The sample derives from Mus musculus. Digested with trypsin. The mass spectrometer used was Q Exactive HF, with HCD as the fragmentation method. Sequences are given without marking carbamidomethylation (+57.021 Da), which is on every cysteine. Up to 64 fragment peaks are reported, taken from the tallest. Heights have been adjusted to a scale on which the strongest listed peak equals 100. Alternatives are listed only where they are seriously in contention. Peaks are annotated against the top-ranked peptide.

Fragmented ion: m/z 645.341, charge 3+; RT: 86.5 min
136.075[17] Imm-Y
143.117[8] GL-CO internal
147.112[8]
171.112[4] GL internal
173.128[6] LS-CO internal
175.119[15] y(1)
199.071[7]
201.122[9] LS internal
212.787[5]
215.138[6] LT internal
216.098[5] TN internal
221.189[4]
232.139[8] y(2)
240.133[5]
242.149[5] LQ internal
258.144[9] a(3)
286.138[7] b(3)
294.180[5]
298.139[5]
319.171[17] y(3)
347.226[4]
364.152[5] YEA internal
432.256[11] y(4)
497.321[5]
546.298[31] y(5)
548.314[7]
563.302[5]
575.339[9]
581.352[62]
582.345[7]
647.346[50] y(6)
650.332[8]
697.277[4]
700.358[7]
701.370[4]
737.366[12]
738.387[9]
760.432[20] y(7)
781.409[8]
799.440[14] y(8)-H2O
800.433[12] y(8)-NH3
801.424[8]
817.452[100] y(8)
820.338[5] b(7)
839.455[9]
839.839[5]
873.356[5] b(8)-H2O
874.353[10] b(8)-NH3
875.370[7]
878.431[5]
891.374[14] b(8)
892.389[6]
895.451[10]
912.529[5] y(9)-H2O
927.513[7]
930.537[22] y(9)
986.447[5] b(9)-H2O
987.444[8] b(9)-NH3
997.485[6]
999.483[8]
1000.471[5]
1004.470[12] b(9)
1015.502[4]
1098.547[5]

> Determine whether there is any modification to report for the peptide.
None to report.

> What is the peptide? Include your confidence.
{"DGLQNYEALLGLTNLSGR": 0.90}

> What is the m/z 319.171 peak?
At m/z 319.171: y(3), corresponding to the last 3 residues (SGR), charge 1+.

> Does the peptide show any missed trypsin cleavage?
Missed cleavages: none.

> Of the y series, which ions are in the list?
y1, y2, y3, y4, y5, y6, y7, y8 and y9.

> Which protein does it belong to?
Protein unc-45 homolog B (Unc45b, Q8CGY6), residues 732 to 749.